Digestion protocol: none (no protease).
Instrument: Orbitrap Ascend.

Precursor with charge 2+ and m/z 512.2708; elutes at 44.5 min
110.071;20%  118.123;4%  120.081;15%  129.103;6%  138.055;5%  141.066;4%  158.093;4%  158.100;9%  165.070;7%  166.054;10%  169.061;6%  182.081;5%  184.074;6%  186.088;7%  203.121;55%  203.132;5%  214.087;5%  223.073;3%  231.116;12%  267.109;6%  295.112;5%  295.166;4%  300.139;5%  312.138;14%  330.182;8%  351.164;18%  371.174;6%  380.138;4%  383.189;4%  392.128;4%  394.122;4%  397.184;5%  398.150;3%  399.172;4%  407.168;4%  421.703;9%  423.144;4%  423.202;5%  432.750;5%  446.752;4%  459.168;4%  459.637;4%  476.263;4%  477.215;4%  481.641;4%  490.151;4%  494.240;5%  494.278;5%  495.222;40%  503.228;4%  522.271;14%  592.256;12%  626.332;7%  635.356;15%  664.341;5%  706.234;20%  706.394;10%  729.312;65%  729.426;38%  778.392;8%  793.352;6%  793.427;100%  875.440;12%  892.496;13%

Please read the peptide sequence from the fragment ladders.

With a charge of 2+, the precursor at m/z 512.2708 amounts to 1022.527 Da as a neutral molecule.

y-ion series, C-terminus onward, starting at 19.018 (water plus a proton):
y1 166.054: +147.036 = M(+15.99)
y3 423.202: +257.148 = possibly E + K, or R + T (order not shown)
y4 522.271: +99.069 = V
y5 635.356: +113.085 = L/I
y6 706.394: +71.038 = A
y7 793.427: +87.033 = S
y8 892.496: +99.069 = V
The last y ion falls 131.04 short of MH+, which corresponds to M

Sequence with mass gaps: MVSALV<gap 257.148>M[Oxidation]. Mass does not tell L from I, so L stands for either.

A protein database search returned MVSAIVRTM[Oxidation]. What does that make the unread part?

257.148: RT, 257.149 by calculation
Calculated mass 1022.525 Da; observed 1022.527 Da.

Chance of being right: 99%
Labelled peaks:
  793.427 y7
  203.121 a2
  729.426 y7-CH4SO
  635.356 y5
  522.271 y4
  892.496 y8
  231.116 b2
  706.394 y6
  166.054 y1
  371.174 b4-H2O
  300.139 b3-H2O
  423.202 y3
  446.752 y8++